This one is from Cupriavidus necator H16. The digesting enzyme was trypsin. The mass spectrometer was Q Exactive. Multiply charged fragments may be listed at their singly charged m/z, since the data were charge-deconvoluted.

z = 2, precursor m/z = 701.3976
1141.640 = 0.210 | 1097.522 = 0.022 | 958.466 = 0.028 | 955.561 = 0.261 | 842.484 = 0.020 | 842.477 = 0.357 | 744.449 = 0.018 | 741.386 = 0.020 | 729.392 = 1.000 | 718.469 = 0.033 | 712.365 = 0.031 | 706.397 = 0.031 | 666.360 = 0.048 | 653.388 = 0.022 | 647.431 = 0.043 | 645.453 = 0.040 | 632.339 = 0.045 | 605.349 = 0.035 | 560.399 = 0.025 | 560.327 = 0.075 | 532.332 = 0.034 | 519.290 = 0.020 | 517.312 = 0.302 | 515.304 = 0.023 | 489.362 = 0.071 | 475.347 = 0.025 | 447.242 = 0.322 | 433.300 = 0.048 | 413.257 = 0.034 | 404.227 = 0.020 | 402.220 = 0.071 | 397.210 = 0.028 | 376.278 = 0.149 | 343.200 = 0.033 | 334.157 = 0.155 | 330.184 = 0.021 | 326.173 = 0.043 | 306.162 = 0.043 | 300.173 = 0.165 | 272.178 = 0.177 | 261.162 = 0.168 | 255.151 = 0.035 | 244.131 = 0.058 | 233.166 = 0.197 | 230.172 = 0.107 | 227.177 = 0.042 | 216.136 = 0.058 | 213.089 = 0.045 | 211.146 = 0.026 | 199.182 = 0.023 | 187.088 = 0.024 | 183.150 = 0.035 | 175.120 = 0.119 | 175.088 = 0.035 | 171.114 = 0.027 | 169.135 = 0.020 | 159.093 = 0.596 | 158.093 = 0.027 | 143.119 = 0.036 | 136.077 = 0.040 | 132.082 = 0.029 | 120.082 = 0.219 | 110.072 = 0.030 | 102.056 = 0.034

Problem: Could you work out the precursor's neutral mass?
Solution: It is 1400.781 Da, since (m/z − 1.00728) × 2 gives that value.

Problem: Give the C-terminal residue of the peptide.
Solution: Arginine, written R.

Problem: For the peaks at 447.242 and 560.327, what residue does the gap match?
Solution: It works out to 113.085, which fits leucine or isoleucine (L/I) (residue mass 113.084).

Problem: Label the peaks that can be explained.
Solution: 175.120 y1 +R | 404.227 y4 +ASA | 517.312 y5 +L | 632.339 y6 +D | 729.392 y7 +P | 842.477 y8 +L | 955.561 y9 +L | 1141.640 y10 +W | 261.162 b2 +IF | 447.242 b3 +W | 560.327 b4 +L | 158.093 y1-NH3 | 712.365 y7-NH3 | 233.166 a2 | 532.332 a4 | 183.150 int(LP-CO) | 199.182 int(LL-CO) | 211.146 int(LP) | 213.089 int(PD) | 227.177 int(LL) | 272.178 int(WL-CO) | 300.173 int(WL) | 306.162 int(FW-CO) | 326.173 int(LPD) | 334.157 int(FW) | 343.200 int(LASA) | 397.210 int(PDLA) | 413.257 int(WLL) | 120.082 Imm-F | 159.093 Imm-W

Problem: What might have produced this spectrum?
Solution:
  IFWLLPDLASAR - 99%

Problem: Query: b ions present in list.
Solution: b2, b3 and b4.

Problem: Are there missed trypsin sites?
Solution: No site was missed.

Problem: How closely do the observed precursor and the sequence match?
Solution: The theoretical m/z is 701.3981, which gives an error of -0.7 ppm.

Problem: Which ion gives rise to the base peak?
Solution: m/z 729.392 = y7; the last 7 residues (PDLASAR), charge 1+.